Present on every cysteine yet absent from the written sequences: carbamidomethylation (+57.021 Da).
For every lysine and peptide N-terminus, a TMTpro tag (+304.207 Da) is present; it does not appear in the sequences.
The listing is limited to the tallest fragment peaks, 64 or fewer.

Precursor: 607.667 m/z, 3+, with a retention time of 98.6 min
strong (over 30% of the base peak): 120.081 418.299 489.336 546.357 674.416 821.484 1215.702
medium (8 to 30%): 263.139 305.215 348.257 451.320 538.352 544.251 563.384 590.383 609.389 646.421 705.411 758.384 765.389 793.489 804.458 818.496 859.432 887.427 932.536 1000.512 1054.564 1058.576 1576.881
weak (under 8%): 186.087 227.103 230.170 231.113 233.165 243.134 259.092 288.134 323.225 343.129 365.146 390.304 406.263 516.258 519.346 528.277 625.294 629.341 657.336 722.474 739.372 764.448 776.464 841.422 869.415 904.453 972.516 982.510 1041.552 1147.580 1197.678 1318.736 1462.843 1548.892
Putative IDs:
* LAGQFLEELRN[-17.0265]PF | medium, 75%
Measured neutral mass: 1819.979 Da
Assigned peaks:
120.081 immonium F
674.416 b4
821.484 b5
489.336 b2
546.357 b3
418.299 b1
887.427 y7
646.421 a4
758.384 y6
793.489 a5
1000.512 y8
263.139 y2
804.458 b5-NH3
305.215 whole tag
343.129 y3-NH3
869.415 y7-H2O
390.304 a1
186.087 int(GQ)
629.341 y5
1147.580 y9
243.134 int(LE)
528.277 int(EELR)
516.258 y4
259.092 int(EE)

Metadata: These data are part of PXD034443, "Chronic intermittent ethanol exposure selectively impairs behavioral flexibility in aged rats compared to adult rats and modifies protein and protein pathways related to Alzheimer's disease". Sample source (organism): Rattus norvegicus. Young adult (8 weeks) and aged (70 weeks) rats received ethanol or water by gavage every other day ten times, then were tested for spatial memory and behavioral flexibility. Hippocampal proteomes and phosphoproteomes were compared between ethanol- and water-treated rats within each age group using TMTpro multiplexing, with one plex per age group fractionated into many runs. Sample conditions: material: hippocampus; time: aged (70 weeks old at start); tmt mix: ethanol gavage and water gavage rats; fraction: 10. The protease used was trypsin. MS instrument: Q Exactive HF.